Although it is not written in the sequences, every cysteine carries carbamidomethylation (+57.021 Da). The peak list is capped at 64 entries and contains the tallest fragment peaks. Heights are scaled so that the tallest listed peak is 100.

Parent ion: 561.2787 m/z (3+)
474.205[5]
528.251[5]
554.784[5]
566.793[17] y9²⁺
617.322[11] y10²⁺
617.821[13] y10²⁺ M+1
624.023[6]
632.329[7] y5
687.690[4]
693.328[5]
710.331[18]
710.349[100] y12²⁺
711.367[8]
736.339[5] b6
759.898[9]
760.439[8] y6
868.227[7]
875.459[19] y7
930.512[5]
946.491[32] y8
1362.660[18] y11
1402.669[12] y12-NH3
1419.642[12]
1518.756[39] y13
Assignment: YVGETWADKENTLR
Estimated confidence: firm
Elemental formula: C74H112N20O25
Theoretical neutral mass: 1680.8107 Da
Explained intensity: 76%
Bond coverage: 9 of 13
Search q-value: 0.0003
Observed mass: 1680.814 Da
Residues the ladder does not order: E10-R14

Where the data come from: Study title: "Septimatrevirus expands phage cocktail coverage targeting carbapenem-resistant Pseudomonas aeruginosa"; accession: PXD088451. The digesting enzyme was trypsin. For these measurements the instrument was timsTOF HT.